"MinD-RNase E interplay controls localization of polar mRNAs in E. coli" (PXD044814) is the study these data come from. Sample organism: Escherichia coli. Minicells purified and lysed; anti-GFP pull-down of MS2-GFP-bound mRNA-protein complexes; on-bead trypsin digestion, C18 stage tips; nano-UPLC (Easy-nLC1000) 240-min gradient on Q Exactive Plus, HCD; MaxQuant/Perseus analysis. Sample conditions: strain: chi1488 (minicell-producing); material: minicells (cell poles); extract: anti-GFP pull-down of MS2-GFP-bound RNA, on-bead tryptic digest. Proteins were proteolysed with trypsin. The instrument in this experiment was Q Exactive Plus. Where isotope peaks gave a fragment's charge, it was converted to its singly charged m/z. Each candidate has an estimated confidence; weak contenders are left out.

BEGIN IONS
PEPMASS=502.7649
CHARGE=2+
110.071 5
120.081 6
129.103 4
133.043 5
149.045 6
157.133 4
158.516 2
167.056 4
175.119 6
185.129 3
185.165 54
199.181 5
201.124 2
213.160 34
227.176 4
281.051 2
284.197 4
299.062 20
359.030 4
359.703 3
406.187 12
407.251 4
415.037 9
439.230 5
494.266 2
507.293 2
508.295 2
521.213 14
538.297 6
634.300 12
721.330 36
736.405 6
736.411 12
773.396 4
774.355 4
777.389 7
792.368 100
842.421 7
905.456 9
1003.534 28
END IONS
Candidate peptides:
#1 VLASLDAC[Carbamidomethyl]R - very strong, 99%
Modified residues: carbamidomethylation on C8; Mass error: +3.2 ppm; Bond coverage: 7 of 8; Protein's organism: Escherichia coli; Precursor neutral mass: 1003.515 Da
Ions assigned: 133.043 is C(cam) immonium, 157.133 is internal LA-CO, 175.119 is y1, 185.129 is internal LA, 185.165 is a2, 201.124 is internal SL, 213.160 is b2, 284.197 is b3, 406.187 is y3, 521.213 is y4, 634.300 is y5, 721.330 is y6, 774.355 is y7-H2O, 792.368 is y7, 905.456 is y8